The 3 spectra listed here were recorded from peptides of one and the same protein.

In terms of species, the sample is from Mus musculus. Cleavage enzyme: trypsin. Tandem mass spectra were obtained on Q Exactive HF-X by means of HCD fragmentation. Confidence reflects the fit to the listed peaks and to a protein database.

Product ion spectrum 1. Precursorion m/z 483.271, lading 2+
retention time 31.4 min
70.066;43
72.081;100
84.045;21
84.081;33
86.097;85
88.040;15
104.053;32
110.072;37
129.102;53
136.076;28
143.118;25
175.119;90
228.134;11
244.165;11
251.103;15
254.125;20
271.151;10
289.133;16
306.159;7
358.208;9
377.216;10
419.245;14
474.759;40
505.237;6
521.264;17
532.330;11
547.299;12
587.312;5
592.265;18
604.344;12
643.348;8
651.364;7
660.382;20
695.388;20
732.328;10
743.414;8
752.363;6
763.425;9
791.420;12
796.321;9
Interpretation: NRYIIMR - 99%
Peak identities:
175.119 → y1
306.159 → y2
419.245 → y3
532.330 → y4
695.388 → y5
271.151 → b2
547.299 → b4
660.382 → b5
791.420 → b6
289.133 → y2-NH3
254.125 → b2-NH3
643.348 → b5-NH3
763.425 → a6
474.759 → precursor-NH3++
86.097 → L/I immonium
104.053 → M immonium
136.076 → Y immonium

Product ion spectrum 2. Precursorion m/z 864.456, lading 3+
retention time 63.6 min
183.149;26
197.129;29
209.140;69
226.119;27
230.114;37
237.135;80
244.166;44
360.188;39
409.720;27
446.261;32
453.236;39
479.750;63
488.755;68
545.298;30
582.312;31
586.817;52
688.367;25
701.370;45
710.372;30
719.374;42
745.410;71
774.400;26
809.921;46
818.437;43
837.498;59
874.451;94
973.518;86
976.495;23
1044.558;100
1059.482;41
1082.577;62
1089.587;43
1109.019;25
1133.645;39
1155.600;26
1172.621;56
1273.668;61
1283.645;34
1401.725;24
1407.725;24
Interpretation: HVMTLHVSALTQTQAVEGEIDLAK - 99%
Peak identities:
446.261 → y4
745.410 → y7
874.451 → y8
973.518 → y9
1044.558 → y10
1172.621 → y11
586.817 → y11++
1273.668 → y12
1401.725 → y13
701.370 → y13++
237.135 → b2
582.312 → b5
719.374 → b6
360.188 → b6++
818.437 → b7
409.720 → b7++
453.236 → b8++
976.495 → b9
488.755 → b9++
1089.587 → b10
545.298 → b10++
710.372 → b13++
774.400 → b14++
809.921 → b15++
1155.600 → y11-NH3
479.750 → b9-H2O++
209.140 → a2
230.114 → TQ internal

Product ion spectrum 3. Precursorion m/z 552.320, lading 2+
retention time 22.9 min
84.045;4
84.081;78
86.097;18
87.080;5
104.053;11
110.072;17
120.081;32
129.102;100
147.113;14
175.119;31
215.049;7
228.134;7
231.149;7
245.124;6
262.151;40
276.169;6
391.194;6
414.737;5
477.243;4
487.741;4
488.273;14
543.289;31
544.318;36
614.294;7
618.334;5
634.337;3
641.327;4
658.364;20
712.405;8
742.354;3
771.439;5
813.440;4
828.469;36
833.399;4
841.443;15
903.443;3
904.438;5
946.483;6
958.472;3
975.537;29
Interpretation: KFGLNPSKGR - 99%
Peak identities:
175.119 → y1
544.318 → y5
658.364 → y6
771.439 → y7
828.469 → y8
414.737 → y8++
975.537 → y9
488.273 → y9++
276.169 → b2
543.289 → b5-NH3
228.134 → LN internal
84.081 → K-NH3 immonium
86.097 → L/I immonium
120.081 → F immonium

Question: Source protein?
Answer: DNA replication licensing factor MCM5 (Mcm5, P49718).

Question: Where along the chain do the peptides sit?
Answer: KFGLNPSKGR (273-282), HVMTLHVSALTQTQAVEGEIDLAK (535-558), NRYIIMR (584-590).

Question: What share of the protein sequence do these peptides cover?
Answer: Residue count: 41 covered of 734 total (6%).